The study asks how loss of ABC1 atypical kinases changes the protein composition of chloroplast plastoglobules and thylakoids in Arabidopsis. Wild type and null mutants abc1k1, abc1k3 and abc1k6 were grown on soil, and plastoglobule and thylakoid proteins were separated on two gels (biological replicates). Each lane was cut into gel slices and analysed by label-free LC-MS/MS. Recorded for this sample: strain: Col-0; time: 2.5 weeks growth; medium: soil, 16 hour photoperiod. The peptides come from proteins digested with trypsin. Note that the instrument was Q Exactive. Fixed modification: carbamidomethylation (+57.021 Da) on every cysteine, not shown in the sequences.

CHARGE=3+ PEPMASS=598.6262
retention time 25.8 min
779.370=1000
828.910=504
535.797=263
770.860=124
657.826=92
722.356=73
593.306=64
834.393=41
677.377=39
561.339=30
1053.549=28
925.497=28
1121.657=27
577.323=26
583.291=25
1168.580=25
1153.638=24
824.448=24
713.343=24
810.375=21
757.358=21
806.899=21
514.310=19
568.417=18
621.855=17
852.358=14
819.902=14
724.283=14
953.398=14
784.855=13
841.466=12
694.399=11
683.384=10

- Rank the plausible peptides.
  HVNEEDGATFYVTRR - 99%

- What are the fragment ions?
  514.310 y4-NH3; 535.797 y9++; 593.306 y10++; 657.826 y11++; 677.377 y5-NH3; 694.399 y5; 713.343 y12-H2O++; 722.356 y12++; 724.283 b6; 770.860 y13-NH3++; 779.370 y13++; 810.375 b14++; 819.902 y14-H2O++; 824.448 y6-NH3; 828.910 y14++; 841.466 y6; 852.358 b8; 925.497 y7-NH3; 953.398 b9; 1053.549 y9-NH3; 1168.580 y10-NH3

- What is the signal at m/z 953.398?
  m/z 953.398 is b9: the first 9 residues (HVNEEDGAT), charge 1+.

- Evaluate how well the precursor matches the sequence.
  The m/z calculates to 598.6237, so the error is +4.2 ppm.

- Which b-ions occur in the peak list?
  b6, b8, b9 and b14.

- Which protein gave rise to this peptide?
  Uncharacterized protein (AXX17_At3g56830, A0A178VJL9), residues 176 to 190; number of other genes with the same peptide: 3.